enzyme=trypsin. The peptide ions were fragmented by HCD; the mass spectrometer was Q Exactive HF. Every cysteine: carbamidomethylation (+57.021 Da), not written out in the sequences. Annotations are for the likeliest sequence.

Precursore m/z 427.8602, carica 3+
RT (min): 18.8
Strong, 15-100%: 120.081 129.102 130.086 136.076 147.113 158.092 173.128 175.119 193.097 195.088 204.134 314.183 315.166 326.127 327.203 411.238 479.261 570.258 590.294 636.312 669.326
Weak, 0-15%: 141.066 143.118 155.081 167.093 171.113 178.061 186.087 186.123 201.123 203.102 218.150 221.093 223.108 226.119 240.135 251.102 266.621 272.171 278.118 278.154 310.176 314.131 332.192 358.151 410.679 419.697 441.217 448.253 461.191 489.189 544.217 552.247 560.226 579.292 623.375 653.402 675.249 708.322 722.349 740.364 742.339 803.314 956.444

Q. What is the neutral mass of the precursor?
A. Result 1280.559 Da; calc: (m/z − 1.00728) × 3.

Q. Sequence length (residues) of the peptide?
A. 11 residues long.

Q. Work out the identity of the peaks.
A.
- imm F, 120.081
- y1-H2O, 129.102
- y1-NH3, 130.086
- imm Y, 136.076
- y1, 147.113
- y2-H2O, 186.123
- y2, 204.134
- y4++, 240.135
- y3-H2O, 314.183
- y3-NH3, 315.166
- b3, 326.127
- y3, 332.192
- internal GHY, 358.151
- y4, 479.261
- b4, 489.189
- b5, 560.226
- y5-NH3, 590.294
- b6, 675.249
- y6, 722.349
- b7, 803.314
- y8, 956.444

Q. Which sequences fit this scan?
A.
1) MGHYADQFQGK, probability 99%

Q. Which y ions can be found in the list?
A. y1, y2, y3, y4, y6 and y8.

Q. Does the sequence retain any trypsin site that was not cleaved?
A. None present.

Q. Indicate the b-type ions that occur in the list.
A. b3, b4, b5, b6 and b7.